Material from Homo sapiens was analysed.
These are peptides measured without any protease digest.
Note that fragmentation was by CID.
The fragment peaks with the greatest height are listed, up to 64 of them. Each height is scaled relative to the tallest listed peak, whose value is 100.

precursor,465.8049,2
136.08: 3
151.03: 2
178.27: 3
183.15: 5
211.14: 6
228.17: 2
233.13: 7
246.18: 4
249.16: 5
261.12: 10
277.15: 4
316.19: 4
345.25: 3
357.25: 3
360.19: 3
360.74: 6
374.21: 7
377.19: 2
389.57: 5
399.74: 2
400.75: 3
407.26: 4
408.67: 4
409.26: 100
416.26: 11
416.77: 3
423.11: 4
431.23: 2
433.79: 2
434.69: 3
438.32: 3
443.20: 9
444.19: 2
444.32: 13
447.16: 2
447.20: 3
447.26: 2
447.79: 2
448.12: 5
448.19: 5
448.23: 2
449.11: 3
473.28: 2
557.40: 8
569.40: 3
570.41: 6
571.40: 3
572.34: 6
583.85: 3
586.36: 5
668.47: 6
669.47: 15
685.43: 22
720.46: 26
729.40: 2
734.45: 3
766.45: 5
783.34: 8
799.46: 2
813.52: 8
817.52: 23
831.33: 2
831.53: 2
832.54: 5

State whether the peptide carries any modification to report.
None to report.

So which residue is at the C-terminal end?
It is valine (V).

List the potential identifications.
IPYLVVKV
Confidence in the match: high

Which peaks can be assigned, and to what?
409.26 [y7(2+)] | 720.46 [y6] | 817.52 [y7] | 685.43 [b6] | 444.32 [y4] | 261.12 [int(PY)] | 813.52 [b7] | 557.40 [y5] | 233.13 [int(PY-CO)] | 374.21 [b3] | 360.74 [y6(2+)] | 572.34 [int(PYLVV)] | 211.14 [b2] | 586.36 [b5] | 183.15 [a2] | 249.16 [int(YL-CO)] | 246.18 [y2] | 277.15 [int(YL)] | 407.26 [b7(2+)] | 345.25 [y3] | 136.08 [immonium Y] | 400.75 [y7-NH3(2+)] | 473.28 [int(PYLV)] | 228.17 [y2-H2O]

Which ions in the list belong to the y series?
y2, y3, y4, y5, y6 and y7.

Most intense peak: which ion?
m/z 409.26 = y7(2+); the last 7 residues (PYLVVKV), charge 2+.

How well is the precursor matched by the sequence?
m/z calculated: 465.8048. Resulting error: +0.3 ppm.

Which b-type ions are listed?
b2, b3, b5, b6 and b7.